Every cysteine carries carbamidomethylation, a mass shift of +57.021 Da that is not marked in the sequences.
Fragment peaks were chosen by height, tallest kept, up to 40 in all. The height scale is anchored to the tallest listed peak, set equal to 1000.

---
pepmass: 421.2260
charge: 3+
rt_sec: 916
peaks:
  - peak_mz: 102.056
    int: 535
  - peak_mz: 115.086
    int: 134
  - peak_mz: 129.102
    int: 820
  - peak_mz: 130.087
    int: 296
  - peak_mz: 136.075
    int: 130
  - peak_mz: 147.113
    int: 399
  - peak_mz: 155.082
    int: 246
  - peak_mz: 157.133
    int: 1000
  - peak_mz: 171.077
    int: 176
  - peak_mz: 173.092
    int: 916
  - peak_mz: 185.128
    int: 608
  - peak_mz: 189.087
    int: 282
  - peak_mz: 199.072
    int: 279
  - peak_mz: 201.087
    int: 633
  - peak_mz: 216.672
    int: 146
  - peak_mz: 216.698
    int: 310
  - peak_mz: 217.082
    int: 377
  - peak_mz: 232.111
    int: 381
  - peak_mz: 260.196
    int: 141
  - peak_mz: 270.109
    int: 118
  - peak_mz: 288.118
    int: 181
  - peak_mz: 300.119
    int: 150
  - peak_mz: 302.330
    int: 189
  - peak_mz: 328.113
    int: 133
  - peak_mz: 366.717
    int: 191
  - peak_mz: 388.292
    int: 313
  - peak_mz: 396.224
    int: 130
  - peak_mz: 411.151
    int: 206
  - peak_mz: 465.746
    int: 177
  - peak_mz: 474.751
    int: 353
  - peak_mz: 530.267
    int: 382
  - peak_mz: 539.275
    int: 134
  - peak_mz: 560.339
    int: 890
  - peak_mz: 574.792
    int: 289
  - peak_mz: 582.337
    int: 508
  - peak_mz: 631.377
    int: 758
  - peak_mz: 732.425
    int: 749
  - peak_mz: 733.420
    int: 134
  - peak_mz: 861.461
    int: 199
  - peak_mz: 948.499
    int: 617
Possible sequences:
1. IAESETAGDKLK [firm]
Theoretical neutral mass: 1260.6561 Da; Mass error: +0.0 ppm; Explained intensity: 81%; Bond coverage: 10 of 11; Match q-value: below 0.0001; Measured neutral mass: 1260.656 Da; Stretches of unproven order: G8-D9
Assignments: 102.056 imm. E, 129.102 y1-H2O, 130.087 y1-NH3, 147.113 y1, 155.082 int(TA-H2O), 157.133 a2, 173.092 int(TA), 185.128 b2, 189.087 int(ES-CO), 199.072 int(ES-H2O), 201.087 int(AE), 217.082 int(ES), 260.196 y2, 270.109 int(AES-H2O), 288.118 int(AES), 366.717 y7²⁺, 388.292 y3, 465.746 y9-H2O²⁺, 474.751 y9²⁺, 530.267 y10-H2O²⁺, 539.275 y10²⁺, 560.339 y5, 574.792 y11²⁺, 631.377 y6, 732.425 y7, 861.461 y8, 948.499 y9

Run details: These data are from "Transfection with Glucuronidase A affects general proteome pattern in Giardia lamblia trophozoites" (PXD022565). The sample is from Giardia duodenalis assemblage B. Sample details: strain: WBC6; material: trophozoites; genotype: wild type (untransfected); medium: modified TYI-S-33. Protease: trypsin. The spectra come from Q Exactive HF, and fragmentation was by HCD.